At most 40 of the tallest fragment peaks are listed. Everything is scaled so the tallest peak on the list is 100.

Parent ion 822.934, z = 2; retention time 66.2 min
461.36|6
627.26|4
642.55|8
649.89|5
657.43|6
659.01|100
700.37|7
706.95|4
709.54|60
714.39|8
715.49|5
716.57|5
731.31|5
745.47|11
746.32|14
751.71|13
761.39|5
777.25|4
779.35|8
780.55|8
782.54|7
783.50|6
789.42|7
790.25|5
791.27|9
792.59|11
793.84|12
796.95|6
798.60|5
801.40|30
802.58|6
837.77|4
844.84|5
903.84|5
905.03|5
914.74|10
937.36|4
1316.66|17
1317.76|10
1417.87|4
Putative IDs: {"(cam)-GLTPTGM(ox)LPSGVLSGGK": "35%"}
Observed mass: 1643.853 Da
Identified fragments: 461.36 [y5] | 659.01 [y14^2] | 709.54 [y15^2] | 714.39 [b7-NH3] | 715.49 [b7-NH3 iso1] | 731.31 [b7] | 801.40 [y9] | 802.58 [y9 iso1] | 914.74 [y10] | 1316.66 [y14] | 1317.76 [y14 iso1] | 1417.87 [y15]

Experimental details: Sample from Homo sapiens. Sample details: strain: 38HK (HPV38 E6/E7-transformed keratinocytes); material: nuclear protein extract; extract: tandem affinity purification (IgG then calmodulin). Peptides were generated by digestion with trypsin. Mass spectrometer: LTQ Orbitrap Elite. Fragmentation method: CID. Low-resolution MS/MS; allow 0.5 m/z on fragment masses.